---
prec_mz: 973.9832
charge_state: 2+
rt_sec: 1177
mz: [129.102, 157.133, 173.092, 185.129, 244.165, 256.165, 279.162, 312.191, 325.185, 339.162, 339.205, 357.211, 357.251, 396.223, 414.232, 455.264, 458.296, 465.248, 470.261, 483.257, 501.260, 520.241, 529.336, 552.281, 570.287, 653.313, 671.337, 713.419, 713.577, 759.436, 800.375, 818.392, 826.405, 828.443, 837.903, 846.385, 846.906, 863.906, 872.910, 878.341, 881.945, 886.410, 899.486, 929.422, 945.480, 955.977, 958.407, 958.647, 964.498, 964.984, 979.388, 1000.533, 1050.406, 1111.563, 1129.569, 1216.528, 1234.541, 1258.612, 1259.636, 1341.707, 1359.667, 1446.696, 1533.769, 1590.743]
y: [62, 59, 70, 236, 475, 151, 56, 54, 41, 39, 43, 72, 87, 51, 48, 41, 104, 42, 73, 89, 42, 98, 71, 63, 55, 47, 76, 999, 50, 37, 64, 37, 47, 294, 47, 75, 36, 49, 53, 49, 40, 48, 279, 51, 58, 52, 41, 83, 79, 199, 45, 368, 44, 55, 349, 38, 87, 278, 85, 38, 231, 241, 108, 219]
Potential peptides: {"LAATGSSTEETADPSATLPK": 0.99}
Mods: none; Molecular formula: C81H135N21O34; Precursor error: +2.0 ppm; Explained intensity: 81%; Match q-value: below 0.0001; Neutral mass: 1945.952 Da
Annotation:
129.102: y1-H2O
157.133: a2
173.092: internal AT
185.129: b2
244.165: y2
256.165: b3
312.191: internal TLP
339.205: b4-H2O
357.211: b4
357.251: y3
396.223: b5-H2O
414.232: b5
458.296: y4
470.261: internal PSATL
483.257: b6-H2O
501.260: b6
529.336: y5
570.287: b7-H2O
671.337: b8-H2O
713.419: y7
800.375: b9-H2O
818.392: b9
828.443: y8
837.903: y17-NH3^2+
846.385: y17^2+
872.910: y18-H2O^2+
899.486: y9
929.422: b10-H2O
964.984: prec-H2O^2+
1000.533: y10
1111.563: y11-H2O
1129.569: y11
1216.528: b13-H2O
1234.541: b13
1258.612: y12
1359.667: y13
1446.696: y14
1590.743: b17

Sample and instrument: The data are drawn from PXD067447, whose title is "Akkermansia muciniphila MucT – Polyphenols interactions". Sample from Akkermansia muciniphila ATCC BAA-835. The study examines how the gut bacterium Akkermansia muciniphila MucT adapts at the proteome level to dietary proanthocyanidins, with attention to iron acquisition and xenosiderophore uptake. Cultures were grown in basal medium with cranberry PACs, grape skin PACs, urolithin A or a vehicle control, in triplicate, and harvested after 12 and 21 hours. Experimental condition: strain: MucT (ATCC BAA-835); material: cells; medium: basal medium; treatment: vehicle control; time: 12 h. Enzyme: trypsin. Fragment spectra were generated by HCD and measured on Orbitrap Exploris 480.